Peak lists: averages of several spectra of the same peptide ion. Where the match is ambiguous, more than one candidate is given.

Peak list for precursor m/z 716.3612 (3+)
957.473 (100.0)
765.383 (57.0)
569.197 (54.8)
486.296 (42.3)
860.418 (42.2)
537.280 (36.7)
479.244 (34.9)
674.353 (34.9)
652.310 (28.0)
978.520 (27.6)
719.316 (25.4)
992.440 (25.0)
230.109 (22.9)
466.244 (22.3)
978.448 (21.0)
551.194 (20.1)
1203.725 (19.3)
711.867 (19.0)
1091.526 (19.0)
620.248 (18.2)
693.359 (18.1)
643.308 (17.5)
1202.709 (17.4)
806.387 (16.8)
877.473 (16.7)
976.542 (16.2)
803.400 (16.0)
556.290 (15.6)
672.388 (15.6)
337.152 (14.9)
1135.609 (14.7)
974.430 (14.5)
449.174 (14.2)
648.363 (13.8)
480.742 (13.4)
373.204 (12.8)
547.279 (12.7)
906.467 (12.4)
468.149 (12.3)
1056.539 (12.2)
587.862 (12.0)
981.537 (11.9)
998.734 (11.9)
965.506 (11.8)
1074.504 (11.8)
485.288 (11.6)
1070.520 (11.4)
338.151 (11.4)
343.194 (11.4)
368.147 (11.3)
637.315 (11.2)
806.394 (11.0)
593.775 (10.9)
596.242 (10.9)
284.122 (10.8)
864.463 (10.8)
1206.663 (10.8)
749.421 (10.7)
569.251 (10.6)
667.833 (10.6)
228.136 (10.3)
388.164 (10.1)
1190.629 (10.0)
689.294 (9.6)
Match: SVVSPTYEEVVPGEGMPITR (confidence 0.90)
Modifications: none
Peak identities: 284.122 is int PGE | 373.204 is b4 | 479.244 is y9 2+ | 486.296 is y4 | 620.248 is int PTYEE | 674.353 is y6 | 719.316 is int PTYEEV | 803.400 is y7 | 860.418 is y8 | 957.473 is y9 | 974.430 is b9-H2O | 992.440 is b9 | 1056.539 is y10 | 1091.526 is b10

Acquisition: Sample from Zea mays. Peptide fragmentation: CID.